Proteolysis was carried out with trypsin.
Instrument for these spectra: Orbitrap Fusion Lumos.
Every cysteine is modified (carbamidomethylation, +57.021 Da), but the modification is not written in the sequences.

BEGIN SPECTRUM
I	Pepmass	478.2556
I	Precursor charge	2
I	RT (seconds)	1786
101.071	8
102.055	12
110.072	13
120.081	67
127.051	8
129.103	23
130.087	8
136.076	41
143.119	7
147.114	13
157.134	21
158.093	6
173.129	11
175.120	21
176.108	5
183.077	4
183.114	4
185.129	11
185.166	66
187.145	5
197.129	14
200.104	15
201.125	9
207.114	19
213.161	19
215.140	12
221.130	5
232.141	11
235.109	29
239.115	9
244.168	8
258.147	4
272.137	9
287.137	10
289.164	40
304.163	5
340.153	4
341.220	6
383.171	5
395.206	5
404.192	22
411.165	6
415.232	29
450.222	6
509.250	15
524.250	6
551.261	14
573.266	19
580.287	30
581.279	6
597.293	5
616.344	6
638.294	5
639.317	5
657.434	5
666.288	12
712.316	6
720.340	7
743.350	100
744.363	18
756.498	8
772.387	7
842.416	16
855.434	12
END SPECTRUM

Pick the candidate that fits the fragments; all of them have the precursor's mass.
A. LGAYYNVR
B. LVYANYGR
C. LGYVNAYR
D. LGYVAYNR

B, peptide LVYANYGR. b and y ions matched: 2 for A, 8 for B, 2 for C and 3 for D.

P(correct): 99%
Fragment ions:
- Y immonium, 136.076
- y1-NH3+, 158.093
- y1+, 175.120
- a2+, 185.166
- b2+, 213.161
- y2+, 232.141
- y3+, 395.206
- y4+, 509.250
- y5+, 580.287
- y6+, 743.350
- y7+, 842.416